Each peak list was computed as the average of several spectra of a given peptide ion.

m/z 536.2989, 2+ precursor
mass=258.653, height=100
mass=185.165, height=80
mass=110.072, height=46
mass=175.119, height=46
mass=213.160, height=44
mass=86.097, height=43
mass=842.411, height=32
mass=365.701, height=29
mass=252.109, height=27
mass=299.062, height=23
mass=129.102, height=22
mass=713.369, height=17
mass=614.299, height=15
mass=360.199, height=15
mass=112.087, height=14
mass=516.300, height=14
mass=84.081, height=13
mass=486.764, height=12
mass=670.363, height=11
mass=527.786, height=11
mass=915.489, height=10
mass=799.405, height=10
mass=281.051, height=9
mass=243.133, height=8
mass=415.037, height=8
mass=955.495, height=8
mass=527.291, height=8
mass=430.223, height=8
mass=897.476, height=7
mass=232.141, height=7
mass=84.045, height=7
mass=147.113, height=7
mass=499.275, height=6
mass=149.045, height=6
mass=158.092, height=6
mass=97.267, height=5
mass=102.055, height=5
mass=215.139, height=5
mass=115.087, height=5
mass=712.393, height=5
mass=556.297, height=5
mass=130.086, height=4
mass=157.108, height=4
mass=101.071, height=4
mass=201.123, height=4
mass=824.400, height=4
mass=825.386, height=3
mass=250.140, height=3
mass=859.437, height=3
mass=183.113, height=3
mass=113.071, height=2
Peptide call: VLEVDRQGR (confidence 0.99)
Monoisotopic mass: 1070.5833 Da
Share of listed intensity explained: 72%
Bond coverage: 7 of 8
From protein: Polyribonucleotide nucleotidyltransferase (pnp, P05055)
Protein positions: 676-684
Order taken from the database: V4-D5
Peak labels:
- 258.653: y4^2+
- 185.165: a2
- 175.119: y1
- 213.160: b2
- 86.097: Imm-L/I
- 842.411: y7-NH3
- 365.701: y6^2+
- 713.369: y6-NH3
- 614.299: y5-NH3
- 360.199: y3
- 112.087: Imm-R-NH3
- 516.300: y4
- 486.764: y8^2+
- 527.786: prec-NH3^2+
- 243.133: internal LE
- 955.495: y8-NH3
- 527.291: prec-H2O^2+
- 430.223: y7^2+
- 897.476: b8
- 232.141: y2
- 84.045: Imm-E-H2O
- 499.275: y4-NH3
- 158.092: y1-NH3
- 102.055: Imm-E
- 215.139: internal LE-CO
- 712.393: b6
- 556.297: b5
- 157.108: y1-H2O
- 101.071: Imm-Q
- 250.140: y4-NH3^2+
- 859.437: y7

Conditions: Taxon: Escherichia coli. Tandem mass spectra were obtained by HCD.